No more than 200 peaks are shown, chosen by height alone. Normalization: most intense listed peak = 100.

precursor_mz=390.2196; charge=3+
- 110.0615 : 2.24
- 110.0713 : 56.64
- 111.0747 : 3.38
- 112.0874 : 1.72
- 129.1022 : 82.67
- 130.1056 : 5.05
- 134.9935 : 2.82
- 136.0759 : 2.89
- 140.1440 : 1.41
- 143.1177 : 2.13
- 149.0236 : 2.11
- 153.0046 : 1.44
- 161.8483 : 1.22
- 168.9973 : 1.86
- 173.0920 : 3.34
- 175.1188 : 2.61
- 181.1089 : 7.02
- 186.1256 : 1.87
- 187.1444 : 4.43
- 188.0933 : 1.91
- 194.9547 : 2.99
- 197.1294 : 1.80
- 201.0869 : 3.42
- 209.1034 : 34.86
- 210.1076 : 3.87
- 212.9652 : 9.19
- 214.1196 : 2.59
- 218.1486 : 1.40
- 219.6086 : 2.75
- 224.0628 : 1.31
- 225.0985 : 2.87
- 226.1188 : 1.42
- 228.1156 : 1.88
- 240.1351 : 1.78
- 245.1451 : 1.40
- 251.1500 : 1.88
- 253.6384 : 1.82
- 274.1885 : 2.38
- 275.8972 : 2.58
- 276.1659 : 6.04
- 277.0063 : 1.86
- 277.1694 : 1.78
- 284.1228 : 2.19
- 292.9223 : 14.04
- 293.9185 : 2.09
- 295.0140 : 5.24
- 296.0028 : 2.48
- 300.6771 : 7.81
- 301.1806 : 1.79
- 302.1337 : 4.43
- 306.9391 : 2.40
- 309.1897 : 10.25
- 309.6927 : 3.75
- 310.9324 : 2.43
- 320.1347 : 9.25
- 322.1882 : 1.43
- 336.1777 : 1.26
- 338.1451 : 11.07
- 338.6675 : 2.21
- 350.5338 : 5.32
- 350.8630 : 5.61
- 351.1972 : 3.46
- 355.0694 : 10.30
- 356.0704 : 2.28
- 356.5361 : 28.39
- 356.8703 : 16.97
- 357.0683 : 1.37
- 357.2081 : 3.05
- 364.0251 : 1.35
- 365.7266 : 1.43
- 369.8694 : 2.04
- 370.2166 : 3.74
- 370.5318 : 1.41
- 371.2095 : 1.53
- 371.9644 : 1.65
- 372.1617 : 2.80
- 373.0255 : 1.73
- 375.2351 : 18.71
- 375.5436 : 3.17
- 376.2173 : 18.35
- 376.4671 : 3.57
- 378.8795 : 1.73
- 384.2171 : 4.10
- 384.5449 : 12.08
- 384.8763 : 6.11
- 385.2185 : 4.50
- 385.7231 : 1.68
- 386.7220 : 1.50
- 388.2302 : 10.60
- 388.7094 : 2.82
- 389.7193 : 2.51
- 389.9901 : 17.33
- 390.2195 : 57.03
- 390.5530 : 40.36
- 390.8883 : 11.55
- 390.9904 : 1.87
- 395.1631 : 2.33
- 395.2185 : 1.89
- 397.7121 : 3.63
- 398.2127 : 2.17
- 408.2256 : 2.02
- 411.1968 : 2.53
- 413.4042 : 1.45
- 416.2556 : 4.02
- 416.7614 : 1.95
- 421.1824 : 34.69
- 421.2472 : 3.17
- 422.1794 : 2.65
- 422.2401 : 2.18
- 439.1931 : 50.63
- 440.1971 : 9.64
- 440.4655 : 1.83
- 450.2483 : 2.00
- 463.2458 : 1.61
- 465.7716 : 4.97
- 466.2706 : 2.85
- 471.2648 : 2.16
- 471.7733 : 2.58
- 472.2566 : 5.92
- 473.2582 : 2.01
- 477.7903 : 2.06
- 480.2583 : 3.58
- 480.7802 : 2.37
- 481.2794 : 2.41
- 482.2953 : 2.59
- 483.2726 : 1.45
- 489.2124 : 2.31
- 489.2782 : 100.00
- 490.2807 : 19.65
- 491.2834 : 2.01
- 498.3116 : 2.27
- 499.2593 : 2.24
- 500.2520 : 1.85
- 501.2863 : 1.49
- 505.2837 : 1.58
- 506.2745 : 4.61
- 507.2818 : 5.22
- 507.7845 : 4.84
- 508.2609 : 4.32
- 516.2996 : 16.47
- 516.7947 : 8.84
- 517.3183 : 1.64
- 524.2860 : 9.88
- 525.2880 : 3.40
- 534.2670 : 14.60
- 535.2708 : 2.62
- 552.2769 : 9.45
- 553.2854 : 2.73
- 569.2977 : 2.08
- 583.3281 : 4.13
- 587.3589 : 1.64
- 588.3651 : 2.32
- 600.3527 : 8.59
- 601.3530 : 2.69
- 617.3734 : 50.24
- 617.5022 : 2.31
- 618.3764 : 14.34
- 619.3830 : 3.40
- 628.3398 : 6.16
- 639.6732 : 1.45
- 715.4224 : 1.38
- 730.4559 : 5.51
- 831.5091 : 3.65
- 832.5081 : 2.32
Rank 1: HAETIKNVRT - 99%
Calculated mass: 1167.6360 Da
Backbone bonds with an ion: 8 of 9
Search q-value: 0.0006
Taxon: Homo sapiens
Fragment ions: 276.1659 is y2, 375.2351 is y3, 489.2782 is y4, 245.1451 is y4++, 617.3734 is y5, 309.1897 is y5++, 730.4559 is y6, 831.5091 is y7, 416.2556 is y7++, 480.7802 is y8++, 516.2996 is y9++, 209.1034 is b2, 338.1451 is b3, 439.1931 is b4, 552.2769 is b5, 397.7121 is b7++, 471.2648 is y4-H2O, 472.2566 is y4-NH3, 600.3527 is y5-NH3, 300.6771 is y5-NH3++, 471.7733 is y8-H2O++, 320.1347 is b3-H2O, 421.1824 is b4-H2O, 534.2670 is b5-H2O, 181.1089 is a2, 411.1968 is a4, 524.2860 is a5, 384.2171 is parent-H2O+++, 384.5449 is parent-NH3+++, 390.2195 is parent+++, 173.0920 is internal AE-CO, 186.1256 is internal NV-CO, 201.0869 is internal AE, 214.1196 is internal NV, 284.1228 is internal AET-H2O, 302.1337 is internal AET, 498.3116 is internal KNVR, 110.0713 is immonium H, 112.0874 is immonium R-NH3, 111.0747 is immonium H isotope, 210.1076 is b2 isotope, 277.1694 is y2 isotope, 301.1806 is y5-NH3++ isotope, 309.6927 is y5++ isotope, 384.8763 is parent-NH3+++ isotope, 390.5530 is parent+++ isotope, 390.8883 is parent+++ 2nd isotope, 398.2127 is b7++ isotope, 416.7614 is y7++ isotope, 440.1971 is b4 isotope, 473.2582 is y4-NH3 isotope, 481.2794 is y8++ isotope, 490.2807 is y4 isotope, 491.2834 is y4 2nd isotope, 525.2880 is a5 isotope, 535.2708 is b5-H2O isotope, 553.2854 is b5 isotope, 601.3530 is y5-NH3 isotope, 618.3764 is y5 isotope, 619.3830 is y5 2nd isotope, 832.5081 is y7 isotope

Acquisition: Organisms in this study: Escherichia coli and Homo sapiens. Sample conditions: strain: A549; material: cells. There was no protease digestion in this experiment. These are HCD spectra acquired on Orbitrap Exploris 480.